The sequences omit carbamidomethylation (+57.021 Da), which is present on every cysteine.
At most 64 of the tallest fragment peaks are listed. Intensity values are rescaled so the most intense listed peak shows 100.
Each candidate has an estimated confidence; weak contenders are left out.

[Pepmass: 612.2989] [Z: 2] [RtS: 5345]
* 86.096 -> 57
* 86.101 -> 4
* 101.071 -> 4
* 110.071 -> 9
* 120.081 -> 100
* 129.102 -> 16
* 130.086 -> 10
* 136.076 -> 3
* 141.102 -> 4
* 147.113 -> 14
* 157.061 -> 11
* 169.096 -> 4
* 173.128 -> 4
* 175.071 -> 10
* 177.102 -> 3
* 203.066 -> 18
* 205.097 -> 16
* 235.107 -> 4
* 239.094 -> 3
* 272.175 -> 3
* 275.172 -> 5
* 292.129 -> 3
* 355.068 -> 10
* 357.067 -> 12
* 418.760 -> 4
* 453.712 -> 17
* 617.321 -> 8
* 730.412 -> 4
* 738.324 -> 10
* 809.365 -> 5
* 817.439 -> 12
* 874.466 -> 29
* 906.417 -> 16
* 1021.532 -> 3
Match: SDFGSLDNLQK (firm, 99%)
Formula: C52H82N14O20; Calculated mass: 1222.5830 Da; Precursor error: +0.2 ppm; From protein: Superoxide dismutase [Mn] 1, mitochondrial (sod-2, P31161); Protein positions: 122-132; Residues the ladder does not order: S1-D2, D7-L9
Assigned peaks: {"immonium F": 120.081, "immonium L/I": 86.096, "y8": 874.466, "b2": 203.066, "internal FG": 205.097, "y1-H2O": 129.102, "y1": 147.113, "y7": 817.439, "a2": 175.071, "y1-NH3": 130.086, "y5": 617.321, "y2": 275.172, "y6": 730.412, "immonium Q": 101.071, "y9": 1021.532, "internal FGS": 292.129, "internal FG-CO": 177.102}

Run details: The origin of the sample is Caenorhabditis elegans. Young adult worms sonicated in PTS buffer; biotinylated proteins enriched on streptavidin agarose; reduced, alkylated, trypsin digested, detergent removed, C18 desalted. Digestion of the proteins employed trypsin. Instrument: Q Exactive HF; fragmentation: HCD.